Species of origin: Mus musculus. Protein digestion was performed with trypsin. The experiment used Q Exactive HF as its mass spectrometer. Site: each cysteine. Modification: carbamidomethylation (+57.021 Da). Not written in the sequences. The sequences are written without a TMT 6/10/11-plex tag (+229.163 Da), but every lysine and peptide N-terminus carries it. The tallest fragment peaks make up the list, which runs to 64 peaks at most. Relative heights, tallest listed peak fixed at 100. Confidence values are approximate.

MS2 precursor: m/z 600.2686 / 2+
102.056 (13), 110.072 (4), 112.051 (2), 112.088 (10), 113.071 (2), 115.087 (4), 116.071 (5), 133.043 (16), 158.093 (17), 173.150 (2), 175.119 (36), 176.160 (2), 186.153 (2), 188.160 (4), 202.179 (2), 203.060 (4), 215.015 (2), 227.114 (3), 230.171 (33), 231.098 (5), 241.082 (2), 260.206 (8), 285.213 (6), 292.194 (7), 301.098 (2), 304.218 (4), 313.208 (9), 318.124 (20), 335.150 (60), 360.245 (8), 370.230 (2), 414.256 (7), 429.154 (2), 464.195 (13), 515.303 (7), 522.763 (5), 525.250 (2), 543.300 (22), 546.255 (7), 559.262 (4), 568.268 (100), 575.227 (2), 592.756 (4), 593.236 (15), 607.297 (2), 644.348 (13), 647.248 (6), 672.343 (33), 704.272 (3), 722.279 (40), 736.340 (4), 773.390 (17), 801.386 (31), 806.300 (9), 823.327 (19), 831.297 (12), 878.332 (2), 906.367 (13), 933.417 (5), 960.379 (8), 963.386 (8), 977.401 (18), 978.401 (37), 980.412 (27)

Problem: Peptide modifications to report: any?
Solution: Yes, the peptide carries oxidation on M1.

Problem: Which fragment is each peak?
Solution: 568.268 [precursor-CH4SO++]; 335.150 [y2]; 722.279 [y5]; 175.119 [y1]; 672.343 [b4-CH4SO]; 230.171 [whole tag]; 801.386 [b5-CH4SO]; 543.300 [b3-CH4SO]; 318.124 [y2-NH3]; 823.327 [y6]; 158.093 [y1-NH3]; 133.043 [imm C(cam)]; 593.236 [y4]; 464.195 [y3]; 102.056 [imm E]; 112.088 [imm R-NH3]; 806.300 [y6-NH3]; 414.256 [b2-CH4SO]; 736.340 [b4]; 704.272 [y5-H2O]; 607.297 [b3]; 575.227 [y4-H2O]

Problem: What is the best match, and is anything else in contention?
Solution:
1. M[Oxidation]TEEECR, firm

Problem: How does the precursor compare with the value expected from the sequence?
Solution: The deviation from the calculated m/z of 600.2653 is +5.4 ppm.

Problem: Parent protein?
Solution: Voltage-dependent L-type calcium channel subunit alpha-1S (Cacna1s, Q02789), residues 963 to 969.

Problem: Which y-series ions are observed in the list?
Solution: y1, y2, y3, y4, y5 and y6.